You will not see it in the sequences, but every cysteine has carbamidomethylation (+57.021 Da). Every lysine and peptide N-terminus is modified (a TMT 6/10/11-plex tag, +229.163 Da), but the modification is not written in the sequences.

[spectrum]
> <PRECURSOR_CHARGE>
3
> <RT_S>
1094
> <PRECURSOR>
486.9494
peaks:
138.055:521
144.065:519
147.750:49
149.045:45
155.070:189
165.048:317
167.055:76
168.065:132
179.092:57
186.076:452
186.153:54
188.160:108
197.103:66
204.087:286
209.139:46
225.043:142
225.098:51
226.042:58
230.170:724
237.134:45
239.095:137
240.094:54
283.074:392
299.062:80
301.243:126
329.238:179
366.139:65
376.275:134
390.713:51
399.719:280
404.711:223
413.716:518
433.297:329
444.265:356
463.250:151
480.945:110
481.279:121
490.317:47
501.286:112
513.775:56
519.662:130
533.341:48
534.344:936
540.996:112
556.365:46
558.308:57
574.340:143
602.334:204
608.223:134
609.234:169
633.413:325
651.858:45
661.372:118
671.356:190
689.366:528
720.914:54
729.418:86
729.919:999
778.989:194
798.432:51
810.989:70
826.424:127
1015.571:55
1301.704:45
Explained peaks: intact tag (230.170) | a1 (301.243) | b1 (329.238) | y1 (376.275) | b6-H2O++ (404.711) | b6++ (413.716) | y2 (433.297) | b2 (444.265) | b7++ (463.250) | parent-H2O+++ (480.945) | parent-H2O+++ isotope (481.279) | b3 (501.286) | b8++ (513.775) | y3 (534.344) | a4 (574.340) | b4 (602.334) | y4 (633.413) | a5 (661.372) | b5-H2O (671.356) | b5 (689.366) | parent++ (729.919) | a6 (798.432) | b6 (826.424) | y8 (1015.571)
Putative peptide: VDGTSHVTGK - secure
Modified residues: only the fixed ones; Chemical formula: C57[13C]8H109N15[15N]2O20; Monoisotopic mass: 1457.8244 Da; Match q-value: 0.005; Protein match: Proteinase-activated receptor 2 (F2RL1, P55085); Position in protein: 42-51; Species: Homo sapiens

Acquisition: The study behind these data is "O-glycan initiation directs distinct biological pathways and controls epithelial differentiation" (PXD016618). This one is from Homo sapiens. Experimental condition: run type: fraction series; strain: HaCaT; material: keratinocyte cell line; extract: Jacalin lectin enriched desialylated O-glycopeptides; method: TMT10plex, Orbitrap Fusion, HCD/ETD; mixed conditions: wild type, GALNT1 knockout, GALNT2 knockout, GALNT3 knockout (three clones each); fraction: high pH fraction 8. The protease here was trypsin.